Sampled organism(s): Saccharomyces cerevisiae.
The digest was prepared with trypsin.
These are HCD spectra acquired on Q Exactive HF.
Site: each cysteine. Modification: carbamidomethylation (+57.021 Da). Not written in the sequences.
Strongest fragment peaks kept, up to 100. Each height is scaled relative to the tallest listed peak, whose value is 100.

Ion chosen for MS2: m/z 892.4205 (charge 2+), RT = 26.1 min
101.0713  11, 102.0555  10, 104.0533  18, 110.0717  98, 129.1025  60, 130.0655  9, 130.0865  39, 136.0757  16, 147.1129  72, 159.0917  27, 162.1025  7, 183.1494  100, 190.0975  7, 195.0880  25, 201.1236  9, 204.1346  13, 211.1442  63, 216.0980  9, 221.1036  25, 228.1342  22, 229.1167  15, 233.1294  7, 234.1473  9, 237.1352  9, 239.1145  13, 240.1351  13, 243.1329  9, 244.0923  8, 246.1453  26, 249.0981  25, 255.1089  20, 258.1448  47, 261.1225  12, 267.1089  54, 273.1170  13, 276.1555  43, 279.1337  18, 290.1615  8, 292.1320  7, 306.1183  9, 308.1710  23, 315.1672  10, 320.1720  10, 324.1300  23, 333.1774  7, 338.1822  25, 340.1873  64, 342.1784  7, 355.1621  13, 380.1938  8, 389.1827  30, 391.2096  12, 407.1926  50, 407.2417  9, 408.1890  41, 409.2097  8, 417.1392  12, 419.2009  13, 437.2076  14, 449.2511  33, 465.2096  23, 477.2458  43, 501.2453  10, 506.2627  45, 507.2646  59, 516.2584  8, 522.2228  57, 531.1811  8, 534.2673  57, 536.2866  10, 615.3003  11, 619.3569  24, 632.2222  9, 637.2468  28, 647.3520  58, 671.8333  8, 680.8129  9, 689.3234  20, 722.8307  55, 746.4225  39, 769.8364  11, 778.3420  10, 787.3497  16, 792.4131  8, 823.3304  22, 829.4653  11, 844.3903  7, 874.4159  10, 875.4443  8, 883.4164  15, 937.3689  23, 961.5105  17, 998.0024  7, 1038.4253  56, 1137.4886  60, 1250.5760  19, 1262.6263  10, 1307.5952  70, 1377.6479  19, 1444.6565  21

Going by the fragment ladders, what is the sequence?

Converting the precursor at m/z 892.4205 (2+) to neutral mass gives 1782.826 Da.

From the C-terminus, the y series, with water plus one proton (19.018) as its origin:
y1 147.1129: +128.0951 = K
y2 276.1555: +129.0426 = E
y3 407.1926: +131.0371 = M
y4 522.2228: +115.0302 = D
y5 637.2468: +115.0240 = D
y6 823.3304: +186.0836 = W
y7 937.3689: +114.0385 = N
y8 1038.4253: +101.0564 = T
y9 1137.4886: +99.0633 = V
y10 1250.5760: +113.0874 = L/I
y11 1307.5952: +57.0192 = G
y12 1444.6565: +137.0613 = H
Remaining mass between the last y ion and MH+: 339.18 = a stretch that the mass alone does not identify

Reading from the N-terminal end, the b series starts at a proton (1.007):
b2 211.1442: +210.1369 = maybe L/I + P; order not shown
b3 340.1873: +129.0431 = E
b4 477.2458: +137.0585 = H
b5 534.2673: +57.0215 = G
b6 647.3520: +113.0847 = L/I
b7 746.4225: +99.0705 = V
b9 961.5105: +215.0880 = maybe N + T, or Q + S; order not shown
b11 1262.6263: +301.1158 = maybe D + W; order not shown
b12 1377.6479: +115.0216 = D
What is left from the last b ion to MH+ less water: 388.18 = a stretch that the mass alone does not identify

So far the sequence reads (210.1369 Da)EHGLVTNWDDMEK, with masses in place of the unread parts. L = Leu or Ile.

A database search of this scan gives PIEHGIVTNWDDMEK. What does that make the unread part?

- PI: calculated 210.137, observed 210.1369
Calculated mass 1782.825 Da; observed 1782.826 Da.

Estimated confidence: 99%
Fragment annotation: 147.1129 y1, 276.1555 y2, 407.1926 y3, 522.2228 y4, 637.2468 y5, 823.3304 y6, 937.3689 y7, 1038.4253 y8, 1137.4886 y9, 1250.5760 y10, 1307.5952 y11, 1444.6565 y12, 722.8307 y12^2, 787.3497 y13^2, 211.1442 b2, 340.1873 b3, 477.2458 b4, 534.2673 b5, 647.3520 b6, 746.4225 b7, 961.5105 b9, 1262.6263 b11, 1377.6479 b12, 689.3234 b12^2, 129.1025 y1-18, 130.0865 y1-17, 258.1448 y2-18, 389.1827 y3-18, 778.3420 y13-18^2, 516.2584 b5-18, 680.8129 b12-17^2, 183.1494 a2, 449.2511 a4, 619.3569 a6, 883.4164 p-18^2, 195.0880 internal HG, 201.1236 internal VT, 216.0980 internal TN, 239.1145 internal EH-28, 243.1329 internal IE, 249.0981 internal EH-18, 267.1089 internal EH, 306.1183 internal EHG-18, 308.1710 internal HGI, 315.1672 internal VTN, 324.1300 internal EHG, 380.1938 internal IEH, 407.2417 internal HGIV, 417.1392 internal WDD, 501.2453 internal VTNW, 531.1811 internal NWDD, 102.0555 imm(E), 104.0533 imm(M), 110.0717 imm(H), 159.0917 imm(W)